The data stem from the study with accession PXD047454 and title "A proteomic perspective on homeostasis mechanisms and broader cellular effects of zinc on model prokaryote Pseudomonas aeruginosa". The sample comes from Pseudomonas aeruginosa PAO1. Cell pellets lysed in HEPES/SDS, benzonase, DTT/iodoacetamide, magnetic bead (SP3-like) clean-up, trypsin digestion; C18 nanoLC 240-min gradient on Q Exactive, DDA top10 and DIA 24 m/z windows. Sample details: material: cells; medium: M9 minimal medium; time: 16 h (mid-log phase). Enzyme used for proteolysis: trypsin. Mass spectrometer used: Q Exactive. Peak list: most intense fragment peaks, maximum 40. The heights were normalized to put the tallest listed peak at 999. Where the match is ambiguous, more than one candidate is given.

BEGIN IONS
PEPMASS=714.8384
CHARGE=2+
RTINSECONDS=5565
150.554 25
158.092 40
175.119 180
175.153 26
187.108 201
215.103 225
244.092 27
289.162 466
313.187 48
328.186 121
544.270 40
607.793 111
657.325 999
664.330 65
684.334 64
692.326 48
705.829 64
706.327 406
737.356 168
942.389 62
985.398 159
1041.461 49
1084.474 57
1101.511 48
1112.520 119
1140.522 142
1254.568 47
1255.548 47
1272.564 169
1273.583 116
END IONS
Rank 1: DVLVNEYGVEGGR and a sodium ion in place of a proton (+21.982 Da), position not fixed by the fragments, high
From protein: Outer membrane porin F (oprF, P13794); Neutral mass: 1427.662 Da
Identified fragments:
m/z 175.119: y1+
m/z 289.162: y3+
m/z 737.356: y7+
m/z 1101.511: y10+
m/z 607.793: y11++
m/z 657.325: y12++
m/z 215.103: b2+
m/z 328.186: b3+
m/z 692.326: b6+
m/z 1140.522: b10+
m/z 1254.568: b12+
m/z 158.092: y1-NH3+
m/z 985.398: y9-NH3+
m/z 1084.474: y10-NH3+
m/z 187.108: a2+
m/z 664.330: a6+
m/z 1112.520: a10+
m/z 705.829: prec-H2O++
m/z 706.327: prec-NH3++
m/z 244.092: internal-EGG